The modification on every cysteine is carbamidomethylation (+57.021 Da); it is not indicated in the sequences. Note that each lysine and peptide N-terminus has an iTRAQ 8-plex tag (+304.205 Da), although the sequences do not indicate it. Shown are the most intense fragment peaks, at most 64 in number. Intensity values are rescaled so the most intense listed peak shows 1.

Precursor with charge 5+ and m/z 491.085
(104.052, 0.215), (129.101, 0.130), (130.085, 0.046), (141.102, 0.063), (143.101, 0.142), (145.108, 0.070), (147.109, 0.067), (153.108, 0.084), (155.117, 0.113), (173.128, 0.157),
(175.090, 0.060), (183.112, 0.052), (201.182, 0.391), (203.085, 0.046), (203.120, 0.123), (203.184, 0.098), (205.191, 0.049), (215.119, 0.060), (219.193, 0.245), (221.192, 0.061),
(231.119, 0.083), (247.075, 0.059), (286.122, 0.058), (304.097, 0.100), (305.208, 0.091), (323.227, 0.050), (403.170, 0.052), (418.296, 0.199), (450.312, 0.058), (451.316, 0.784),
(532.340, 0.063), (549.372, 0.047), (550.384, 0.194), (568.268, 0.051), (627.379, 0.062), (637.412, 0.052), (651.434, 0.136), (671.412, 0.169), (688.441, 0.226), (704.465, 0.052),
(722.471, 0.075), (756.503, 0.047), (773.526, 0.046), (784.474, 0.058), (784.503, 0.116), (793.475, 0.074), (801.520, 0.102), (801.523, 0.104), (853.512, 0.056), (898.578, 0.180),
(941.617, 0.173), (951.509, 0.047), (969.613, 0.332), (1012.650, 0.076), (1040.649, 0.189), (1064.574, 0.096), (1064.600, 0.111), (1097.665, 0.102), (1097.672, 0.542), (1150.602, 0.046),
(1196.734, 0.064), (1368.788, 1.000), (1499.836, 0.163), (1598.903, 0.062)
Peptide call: LNRLPAAGVGDMVMATVK
Chance of being right: 99%
Mods: only the fixed ones | Formula: C93[13C]14H187N29[15N]2O29S2 | Calculated mass: 2450.3963 Da | Share of listed intensity explained: 64% | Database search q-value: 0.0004
Interpreted peaks: b11 = 1368.79, y1 = 451.32, b8 = 1097.67, b6 = 969.61, b3 = 688.44, imm. M = 104.05, b1 = 418.30, y2 = 550.38, b7 = 1040.65, b5 = 898.58, a6 = 941.62, b3-NH3 = 671.41, b12 = 1499.84, y3 = 651.43, b4-NH3 = 784.50, b4 = 801.52, internal-GDM = 304.10, a7 = 1012.65, y4 = 722.47, b9 = 1196.73, b2 = 532.34, b13 = 1598.90, b10++ = 627.38, internal-MA-CO = 175.09, internal-DM = 247.08, y5 = 853.51, y4-H2O = 704.47, b16++ = 951.51, a4 = 773.53, internal-MA = 203.09

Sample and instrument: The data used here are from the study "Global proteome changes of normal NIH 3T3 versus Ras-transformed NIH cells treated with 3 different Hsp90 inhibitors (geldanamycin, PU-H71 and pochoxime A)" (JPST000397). In terms of species, the sample is from Mus musculus. Experimental condition: material: cultured fibroblast cells; time: 24 h treatment; medium: DMEM with 10% fetal bovine serum; mixed in run: normal NIH-3T3 and Ras-transformed NIH-3T3 cells treated with vehicle (DMSO), geldanamycin, PU-H71 or pochoxime A. Digestion enzyme: trypsin. Recorded on TripleTOF 5600.